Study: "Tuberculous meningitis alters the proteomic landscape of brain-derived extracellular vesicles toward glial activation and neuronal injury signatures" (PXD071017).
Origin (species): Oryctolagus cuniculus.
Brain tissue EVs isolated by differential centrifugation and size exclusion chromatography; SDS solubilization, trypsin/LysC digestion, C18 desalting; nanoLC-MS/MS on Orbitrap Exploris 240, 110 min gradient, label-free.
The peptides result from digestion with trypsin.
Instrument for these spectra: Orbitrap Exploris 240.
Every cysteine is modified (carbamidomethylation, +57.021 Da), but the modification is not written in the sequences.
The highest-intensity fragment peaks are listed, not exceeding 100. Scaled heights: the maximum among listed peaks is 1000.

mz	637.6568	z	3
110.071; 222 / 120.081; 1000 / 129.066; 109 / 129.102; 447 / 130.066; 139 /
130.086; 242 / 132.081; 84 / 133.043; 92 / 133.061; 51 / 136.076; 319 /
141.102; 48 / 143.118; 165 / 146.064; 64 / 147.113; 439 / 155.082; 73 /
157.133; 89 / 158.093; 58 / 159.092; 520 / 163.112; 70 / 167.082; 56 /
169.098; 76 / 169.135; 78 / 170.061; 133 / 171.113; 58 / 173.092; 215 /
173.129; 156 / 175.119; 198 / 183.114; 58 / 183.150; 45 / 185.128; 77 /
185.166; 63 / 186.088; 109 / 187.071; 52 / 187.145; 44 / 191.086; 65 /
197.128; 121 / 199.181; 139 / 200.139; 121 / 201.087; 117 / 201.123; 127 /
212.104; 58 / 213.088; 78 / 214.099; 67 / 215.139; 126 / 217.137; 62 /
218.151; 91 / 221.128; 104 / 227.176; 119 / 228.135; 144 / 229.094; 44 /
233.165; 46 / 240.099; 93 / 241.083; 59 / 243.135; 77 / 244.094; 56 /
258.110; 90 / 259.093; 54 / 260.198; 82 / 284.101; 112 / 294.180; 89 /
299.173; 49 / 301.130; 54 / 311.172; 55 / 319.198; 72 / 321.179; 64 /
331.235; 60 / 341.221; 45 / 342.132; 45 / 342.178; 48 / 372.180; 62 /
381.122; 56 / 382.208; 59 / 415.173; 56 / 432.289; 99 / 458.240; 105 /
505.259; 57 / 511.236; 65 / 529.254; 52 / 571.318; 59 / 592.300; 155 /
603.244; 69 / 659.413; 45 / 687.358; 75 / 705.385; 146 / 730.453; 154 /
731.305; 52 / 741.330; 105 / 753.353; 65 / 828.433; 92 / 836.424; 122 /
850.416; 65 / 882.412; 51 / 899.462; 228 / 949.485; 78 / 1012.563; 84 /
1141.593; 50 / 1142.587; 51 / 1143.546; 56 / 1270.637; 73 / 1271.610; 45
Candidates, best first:
* WNNLLEEIAEQLHSSK: very high
Mods: none; Chemical formula: C84H131N23O28; Calculated mass: 1909.9534 Da; Precursor error: -2.5 ppm; Explained intensity: 29%; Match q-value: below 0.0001; Residues whose order the peaks leave open: W1-N2, E7-I8, E10-Q11
Matched peaks:
mz,ion
159.092,immonium W
129.102,y1-H2O
147.113,y1
130.086,y1-NH3
899.462,y8
110.071,immonium H
284.101,b2-NH3
458.240,y4
828.433,y7
1270.637,y11
511.236,b4-NH3
753.353,b6-NH3
321.179,y3
372.180,int. LEE
571.318,y5
415.173,b3
301.130,b2
882.412,b7-NH3
1142.587,y10 M+1
1141.593,y10
342.178,int. NNL
341.221,int. NLL